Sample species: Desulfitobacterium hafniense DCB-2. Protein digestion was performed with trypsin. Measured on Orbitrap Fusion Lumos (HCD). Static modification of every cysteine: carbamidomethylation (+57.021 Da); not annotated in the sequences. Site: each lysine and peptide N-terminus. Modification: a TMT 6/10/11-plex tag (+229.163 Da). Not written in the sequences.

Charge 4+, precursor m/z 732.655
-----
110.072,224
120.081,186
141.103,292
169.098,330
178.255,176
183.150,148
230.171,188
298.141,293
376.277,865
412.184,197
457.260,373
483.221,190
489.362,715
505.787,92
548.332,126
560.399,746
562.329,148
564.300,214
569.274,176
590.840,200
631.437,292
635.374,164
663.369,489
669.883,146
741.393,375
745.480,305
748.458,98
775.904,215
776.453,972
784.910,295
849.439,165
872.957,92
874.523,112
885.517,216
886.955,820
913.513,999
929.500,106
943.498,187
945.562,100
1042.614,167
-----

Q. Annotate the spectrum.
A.
y1 +K: 376.277
y2 +I: 489.362
y3 +A: 560.399
y4 +A: 631.437
y5 +N: 745.480
y6 +E: 874.523
y7 +A: 945.562
y8 +P: 1042.614
b3 +GYN: 564.300
b4 +V: 663.369
b5 +L: 776.453
b6 +H: 913.513
b6++: 457.260
b7++ +P: 505.787
b8++ +I: 562.329
b9++ +G: 590.840
b11++ +WD: 741.393
b12++ +S: 784.910
b14++ +FG: 886.955
b15++ +L: 943.498
b12-H2O++: 775.904
b13-H2O++: 849.439
a4: 635.374
a5: 748.458
a6: 885.517
int(PA-CO): 141.103
int(PA): 169.098
int(PAE): 298.141
int(PAEN): 412.184
int(PAENA): 483.221
int(PIGWD): 569.274
immonium H: 110.072
immonium F: 120.081
cleaved tag: 230.171

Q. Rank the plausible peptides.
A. GYNVLHPIGWDSFGLPAENAAIK 99%

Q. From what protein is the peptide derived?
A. Leucine--tRNA ligase (leuS, B8FUR3), residues 70 to 92.

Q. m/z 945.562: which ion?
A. The signal at m/z 945.562 is annotated y7: the last 7 residues (AENAAIK), charge 1+.

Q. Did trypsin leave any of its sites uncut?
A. Zero.

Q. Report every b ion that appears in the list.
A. b3, b4, b5, b6, b7, b8, b9, b11, b12, b14 and b15.